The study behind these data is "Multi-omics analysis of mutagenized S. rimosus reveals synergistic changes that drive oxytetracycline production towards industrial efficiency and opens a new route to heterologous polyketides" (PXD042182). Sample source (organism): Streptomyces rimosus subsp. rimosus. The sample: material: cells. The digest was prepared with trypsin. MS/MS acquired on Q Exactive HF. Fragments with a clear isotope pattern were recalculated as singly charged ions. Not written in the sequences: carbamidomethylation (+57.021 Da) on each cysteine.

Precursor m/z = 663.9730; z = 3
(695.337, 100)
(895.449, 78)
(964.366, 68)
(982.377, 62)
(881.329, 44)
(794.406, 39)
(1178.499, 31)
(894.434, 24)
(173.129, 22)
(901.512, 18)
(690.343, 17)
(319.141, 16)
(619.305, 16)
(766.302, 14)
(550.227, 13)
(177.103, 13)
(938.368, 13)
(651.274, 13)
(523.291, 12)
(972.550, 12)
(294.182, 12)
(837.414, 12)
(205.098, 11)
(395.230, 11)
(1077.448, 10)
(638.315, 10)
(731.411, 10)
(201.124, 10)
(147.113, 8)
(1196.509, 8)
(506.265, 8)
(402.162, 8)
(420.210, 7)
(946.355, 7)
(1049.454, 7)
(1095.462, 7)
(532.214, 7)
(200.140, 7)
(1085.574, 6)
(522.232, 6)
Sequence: [Gln->pyro-Glu]-QDVSHTDDTITVGDQTFK
Chance of being right: 0.99
Mods: cyclisation to pyroglutamate on the N-terminus
Chemical formula: C84H128N22O34
Calculated mass: 1988.8963 Da
Cleavages seen: 13 of 17
Measured neutral mass: 1988.897 Da
Order taken from the database: Q1-H5
Identified fragments:
| m/z | ion |
|---|---|
| 147.113 | y1 |
| 294.182 | y2 |
| 395.230 | y3 |
| 523.291 | y4 |
| 638.315 | y5 |
| 695.337 | y6 |
| 794.406 | y7 |
| 895.449 | y8 |
| 550.227 | b5 |
| 651.274 | b6 |
| 766.302 | b7 |
| 881.329 | b8 |
| 982.377 | b9 |
| 1095.462 | b10 |
| 1196.509 | b11 |
| 506.265 | y4-NH3 |
| 532.214 | b5-H2O |
| 964.366 | b9-H2O |
| 1077.448 | b10-H2O |
| 1178.499 | b11-H2O |
| 522.232 | a5 |
| 173.129 | internal TV-CO |
| 201.124 | internal TV |
| 402.162 | internal GDQT |